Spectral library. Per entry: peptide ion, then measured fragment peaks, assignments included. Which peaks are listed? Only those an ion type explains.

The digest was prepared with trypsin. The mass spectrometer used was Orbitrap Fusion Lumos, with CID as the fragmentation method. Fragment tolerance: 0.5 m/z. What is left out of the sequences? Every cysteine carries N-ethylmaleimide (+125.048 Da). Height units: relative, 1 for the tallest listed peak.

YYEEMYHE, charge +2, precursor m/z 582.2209
285.19	0.08 = y2
299.09	0.53 = a2
327.08	0.29 = b2
448.02	0.11 = y3
456.02	0.10 = b3
456.89	0.01 = b3 M+1
573.23	0.27 = prec-H2O^2+
708.06	0.27 = y5
716.12	0.10 = b5
837.11	1.00 = y6
879.17	0.03 = b6
1000.25	0.07 = y7
1016.18	0.04 = b7
1017.30	0.03 = b7 M+1
ID confidence: very strong, 99%

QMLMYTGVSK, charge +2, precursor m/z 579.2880
234.07	0.03 = y2
260.10	0.05 = b2
356.14	0.13 = b3-NH3
390.17	0.07 = y4
449.63	0.08 = y8^2+
487.06	0.19 = b4-NH3
491.08	0.19 = y5
570.13	1.00 = prec-H2O^2+
650.02	0.09 = b5-NH3
654.10	0.38 = y6
751.05	0.03 = b6-NH3
785.18	0.15 = y7
898.29	0.11 = y8
ID confidence: very strong, 99%

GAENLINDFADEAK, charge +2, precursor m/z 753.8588
347.14	0.05 = y3
372.08	0.03 = b4
457.06	0.05 = a5
462.12	0.20 = y4
468.05	0.20 = b5-NH3
485.21	0.23 = b5
533.09	0.12 = y5
570.16	0.05 = a6
581.07	0.31 = b6-NH3
598.12	0.16 = b6
625.04	0.08 = y11^2+
680.23	0.19 = y6
689.62	0.10 = y12^2+
695.21	0.07 = b7-NH3
712.16	0.08 = b7
744.78	0.15 = prec-H2O^2+
795.12	0.19 = y7
810.33	0.03 = b8-NH3
827.21	0.06 = b8
909.17	0.90 = y8
910.26	0.03 = y8 M+1
957.28	0.06 = b9-NH3
974.40	0.08 = b9
1022.38	1.00 = y9
1028.46	0.07 = b10-NH3
1045.26	0.10 = b10
1135.51	0.14 = y10
1249.52	0.07 = y11
1360.53	0.09 = b13
ID confidence: very strong, 99%

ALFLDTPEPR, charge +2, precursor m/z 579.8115
184.99	0.04 = b2
272.07	0.05 = y2
332.17	0.13 = b3
417.07	0.08 = a4
445.03	0.15 = b4
487.67	0.46 = y8^2+
498.10	0.19 = y4
560.08	0.18 = b5
570.70	1.00 = prec-H2O^2+
599.07	0.10 = y5
661.04	0.19 = b6
714.07	0.31 = y6
758.26	0.05 = b7
827.09	0.09 = y7
887.20	0.06 = b8
974.15	0.14 = y8
ID confidence: very strong, 99%